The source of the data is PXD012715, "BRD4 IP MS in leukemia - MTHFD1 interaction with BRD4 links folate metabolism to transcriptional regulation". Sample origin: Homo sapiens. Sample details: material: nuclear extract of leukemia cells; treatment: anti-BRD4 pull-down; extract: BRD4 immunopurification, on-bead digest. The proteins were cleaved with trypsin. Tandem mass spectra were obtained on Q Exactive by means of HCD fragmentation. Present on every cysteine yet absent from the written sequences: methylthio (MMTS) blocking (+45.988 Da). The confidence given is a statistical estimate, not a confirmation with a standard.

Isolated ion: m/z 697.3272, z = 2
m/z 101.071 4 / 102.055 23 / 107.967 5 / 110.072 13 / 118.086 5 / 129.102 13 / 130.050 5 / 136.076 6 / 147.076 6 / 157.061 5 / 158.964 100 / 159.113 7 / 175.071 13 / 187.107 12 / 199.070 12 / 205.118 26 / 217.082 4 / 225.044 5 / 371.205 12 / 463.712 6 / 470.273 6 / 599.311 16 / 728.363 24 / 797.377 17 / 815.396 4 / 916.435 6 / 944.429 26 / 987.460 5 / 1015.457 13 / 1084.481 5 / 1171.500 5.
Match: RVDVEESEASSSV, 99%
Chemical formula: C55H92N16O26
Theoretical neutral mass: 1392.6369 Da
Precursor mass error: +2.1 ppm
Bonds covered: 9 of 12
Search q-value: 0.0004
From protein: Lamin-B1 (LMNB1, P20700)
Protein's organism: Homo sapiens
Measured neutral mass: 1392.640 Da
Stretches of unproven order: R1-D3
Marked peaks: 102.055 immonium E | 118.086 y(1)+ | 147.076 internal-SS-CO | 157.061 internal-SS-H2O | 175.071 internal-SS | 187.107 y(2)-H2O+ | 199.070 internal-ES-H2O | 205.118 y(2)+ | 217.082 internal-ES | 371.205 b(3)+ | 463.712 b(8)-H2O++ | 470.273 b(4)+ | 599.311 b(5)+ | 728.363 b(6)+ | 797.377 b(7)-H2O+ | 815.396 b(7)+ | 916.435 a(8)+ | 944.429 b(8)+ | 1015.457 b(9)+ | 1084.481 b(10)-H2O+ | 1171.500 b(11)-H2O+